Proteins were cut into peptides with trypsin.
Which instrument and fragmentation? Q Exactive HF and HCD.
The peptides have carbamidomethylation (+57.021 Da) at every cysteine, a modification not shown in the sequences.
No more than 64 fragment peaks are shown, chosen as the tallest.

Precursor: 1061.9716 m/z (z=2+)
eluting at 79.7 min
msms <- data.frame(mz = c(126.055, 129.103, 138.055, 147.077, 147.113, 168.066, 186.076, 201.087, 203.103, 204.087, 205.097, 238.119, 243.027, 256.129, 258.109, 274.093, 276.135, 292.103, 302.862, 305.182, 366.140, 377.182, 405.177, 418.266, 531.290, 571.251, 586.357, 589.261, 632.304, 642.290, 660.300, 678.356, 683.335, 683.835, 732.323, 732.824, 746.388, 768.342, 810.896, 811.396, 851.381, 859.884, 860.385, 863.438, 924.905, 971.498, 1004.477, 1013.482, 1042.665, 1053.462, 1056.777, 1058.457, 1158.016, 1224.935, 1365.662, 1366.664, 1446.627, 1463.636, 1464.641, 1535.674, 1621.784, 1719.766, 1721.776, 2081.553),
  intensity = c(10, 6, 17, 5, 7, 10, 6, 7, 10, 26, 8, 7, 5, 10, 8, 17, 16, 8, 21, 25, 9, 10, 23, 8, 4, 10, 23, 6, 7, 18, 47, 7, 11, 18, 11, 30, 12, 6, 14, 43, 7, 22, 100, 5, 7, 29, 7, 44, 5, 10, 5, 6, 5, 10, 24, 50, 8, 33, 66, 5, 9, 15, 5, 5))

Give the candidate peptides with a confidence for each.
FGAEPSAPGGGGS[Phospho]PGACPALGTK 99%

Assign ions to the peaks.
y1 at 147.113, y3 at 305.182, y4 at 418.266, y6 at 586.357, y7 at 746.388, y10 at 971.498, y16 at 1463.636, y16++ at 732.323, y19++ at 859.884, b2 at 205.097, b3 at 276.135, b4 at 405.177, b6 at 589.261, b7 at 660.300, y1-H2O at 129.103, y16-H3PO4 at 1365.662, y16-H3PO4++ at 683.335, y19-H3PO4++ at 810.896, b6-H2O at 571.251, b7-H2O at 642.290, a4 at 377.182, a7 at 632.304, parent-NH3++ at 1053.462, PSA-H2O internal at 238.119, PSA internal at 256.129, GAE internal at 258.109

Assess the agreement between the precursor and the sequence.
The expected m/z is 1061.9668, making the error +4.5 ppm.

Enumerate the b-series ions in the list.
b2, b3, b4, b6 and b7.

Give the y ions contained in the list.
y1, y3, y4, y6, y7, y10, y16 and y19.

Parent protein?
Reticulon-3 (RTN3, O95197), residues 18 to 40.